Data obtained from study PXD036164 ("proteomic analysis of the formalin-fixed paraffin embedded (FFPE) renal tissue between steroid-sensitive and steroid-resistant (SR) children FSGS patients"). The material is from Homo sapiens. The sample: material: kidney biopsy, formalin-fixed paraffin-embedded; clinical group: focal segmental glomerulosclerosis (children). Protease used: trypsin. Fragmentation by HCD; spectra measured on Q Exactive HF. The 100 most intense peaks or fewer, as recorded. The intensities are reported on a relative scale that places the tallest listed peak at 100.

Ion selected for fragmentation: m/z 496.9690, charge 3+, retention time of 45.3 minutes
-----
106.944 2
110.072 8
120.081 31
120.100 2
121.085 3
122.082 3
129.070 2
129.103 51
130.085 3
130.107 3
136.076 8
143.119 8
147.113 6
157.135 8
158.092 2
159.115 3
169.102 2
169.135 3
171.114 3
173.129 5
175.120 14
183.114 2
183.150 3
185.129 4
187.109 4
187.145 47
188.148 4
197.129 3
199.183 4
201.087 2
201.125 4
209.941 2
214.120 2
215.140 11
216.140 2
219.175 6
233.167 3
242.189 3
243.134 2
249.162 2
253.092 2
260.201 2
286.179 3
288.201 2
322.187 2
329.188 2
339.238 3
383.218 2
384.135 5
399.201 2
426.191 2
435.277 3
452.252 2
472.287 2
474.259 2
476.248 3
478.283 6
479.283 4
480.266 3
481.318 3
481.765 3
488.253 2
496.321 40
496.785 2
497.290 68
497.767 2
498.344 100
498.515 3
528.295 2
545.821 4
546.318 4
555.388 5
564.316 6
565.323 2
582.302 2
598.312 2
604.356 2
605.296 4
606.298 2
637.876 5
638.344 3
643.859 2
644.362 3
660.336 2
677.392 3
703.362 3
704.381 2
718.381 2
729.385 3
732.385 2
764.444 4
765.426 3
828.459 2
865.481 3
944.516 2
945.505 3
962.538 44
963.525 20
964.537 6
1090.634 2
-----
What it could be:
1. TLALKPTSLELFR [0.99]
Theoretical neutral mass: 1487.8712 Da
Precursor mass error: +9.4 ppm
Backbone bonds with an ion: 11 of 12
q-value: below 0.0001
Species: Homo sapiens
Fragment annotation:
mz,ion
120.081,imm F
121.085,imm F M+1
158.092,y1-NH3
175.120,y1
187.145,a2
188.148,a2 M+1
197.129,b2-H2O
215.140,b2
286.179,b3
322.187,y2
435.277,y3
481.765,y8^2
545.821,y9^2
546.318,y9^2 M+1
564.316,y4
565.323,y4 M+1
637.876,y11^2
677.392,y5
764.444,y6
865.481,y7
944.516,y8-H2O
945.505,y8-NH3
962.538,y8
1090.634,y9